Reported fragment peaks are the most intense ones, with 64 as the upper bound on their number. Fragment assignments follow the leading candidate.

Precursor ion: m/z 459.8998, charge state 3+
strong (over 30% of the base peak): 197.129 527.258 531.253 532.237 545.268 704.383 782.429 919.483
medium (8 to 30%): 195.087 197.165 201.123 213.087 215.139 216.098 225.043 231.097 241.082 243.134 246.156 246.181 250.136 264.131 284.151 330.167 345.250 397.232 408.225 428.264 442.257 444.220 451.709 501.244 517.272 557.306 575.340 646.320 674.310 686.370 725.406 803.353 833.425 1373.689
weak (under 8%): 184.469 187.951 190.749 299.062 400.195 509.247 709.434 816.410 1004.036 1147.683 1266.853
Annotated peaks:
246.181  y2
345.250  y3
575.340  y5
704.383  y6
833.425  y7
444.220  b4
545.268  b5
674.310  b6
803.353  b7
686.370  y6-H2O
527.258  b5-H2O
264.131  b5-H2O²⁺
517.272  a5
646.320  a6
330.167  TEV internal
Best hit: ARDTTEETEVVK (prob. 0.99)
Formula: C56H96N16O24; Calculated monoisotopic mass: 1376.6783 Da; Bonds covered: 6 of 11; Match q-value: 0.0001; Species: Saccharomyces cerevisiae; Observed mass: 1376.678 Da

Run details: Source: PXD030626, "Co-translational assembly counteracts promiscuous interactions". Sample origin: Saccharomyces cerevisiae. Recorded for this sample: material: affinity pull-down eluate. Enzymatic digestion was performed using trypsin. The measurements were made on Orbitrap Fusion Lumos. Where isotope peaks gave a fragment's charge, it was converted to its singly charged m/z.